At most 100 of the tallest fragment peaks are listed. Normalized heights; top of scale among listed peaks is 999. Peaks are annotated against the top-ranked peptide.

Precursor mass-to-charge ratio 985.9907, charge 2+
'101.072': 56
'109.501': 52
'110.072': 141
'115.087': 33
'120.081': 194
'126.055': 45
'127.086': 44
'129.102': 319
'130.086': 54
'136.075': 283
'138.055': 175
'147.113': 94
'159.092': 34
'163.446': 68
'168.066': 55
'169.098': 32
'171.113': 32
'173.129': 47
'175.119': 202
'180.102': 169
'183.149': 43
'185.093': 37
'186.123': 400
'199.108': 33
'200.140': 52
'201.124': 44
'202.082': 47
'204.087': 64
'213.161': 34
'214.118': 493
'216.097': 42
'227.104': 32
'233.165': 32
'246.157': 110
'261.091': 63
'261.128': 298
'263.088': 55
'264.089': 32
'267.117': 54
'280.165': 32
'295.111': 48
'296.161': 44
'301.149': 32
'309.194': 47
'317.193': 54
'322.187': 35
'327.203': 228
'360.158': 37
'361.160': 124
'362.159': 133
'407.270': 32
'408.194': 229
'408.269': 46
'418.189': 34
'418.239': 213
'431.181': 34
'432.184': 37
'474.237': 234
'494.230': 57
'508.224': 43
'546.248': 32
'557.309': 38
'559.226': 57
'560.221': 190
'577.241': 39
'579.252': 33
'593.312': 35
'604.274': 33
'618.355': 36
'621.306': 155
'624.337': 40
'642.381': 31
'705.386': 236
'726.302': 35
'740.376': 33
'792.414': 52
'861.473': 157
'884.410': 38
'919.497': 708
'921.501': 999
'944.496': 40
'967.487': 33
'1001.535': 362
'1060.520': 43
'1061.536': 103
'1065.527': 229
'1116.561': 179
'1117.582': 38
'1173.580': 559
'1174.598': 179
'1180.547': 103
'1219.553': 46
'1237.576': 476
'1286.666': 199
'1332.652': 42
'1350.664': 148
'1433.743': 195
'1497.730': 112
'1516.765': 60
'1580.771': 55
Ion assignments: y1 = 175.12, y2 = 246.16, y3 = 317.19, y4 = 418.24, y6 = 618.36, y7 = 705.39, y9 = 861.47, y11 = 1065.53, y12 = 1180.55, y13 = 1237.58, y14 = 1350.66, y15 = 1497.73, b2 = 214.12, b3 = 327.20, b4 = 474.24, b5 = 621.31, y11-CH4SO = 1001.54, y12-CH4SO = 1116.56, y13-CH4SO = 1173.58, y13-H2O = 1219.55, y14-CH4SO = 1286.67, y14-H2O = 1332.65, y15-CH4SO = 1433.74, y16-CH4SO = 1580.77, b3-H2O = 309.19, b5-CH4SO = 557.31, b5-NH3 = 604.27, a2 = 186.12, a5 = 593.31, int. IM(ox)F = 408.19, imm. F = 120.08
Possible peptides:
1) NVIM(ox)FLGDGM(ox)GVSTVTAAR (prob. 0.99)
Calculated monoisotopic mass: 1969.9601 Da; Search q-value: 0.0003; Precursor neutral mass: 1969.967 Da

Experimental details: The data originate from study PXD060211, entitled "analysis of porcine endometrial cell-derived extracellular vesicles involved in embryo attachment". The biological material was derived from Sus scrofa domesticus. Sample details: strain: primary endometrial cells; material: extracellular vesicles from cell culture medium; medium: DMEM without fetal bovine serum. The proteins underwent trypsin digestion. Instrument of acquisition: Q Exactive.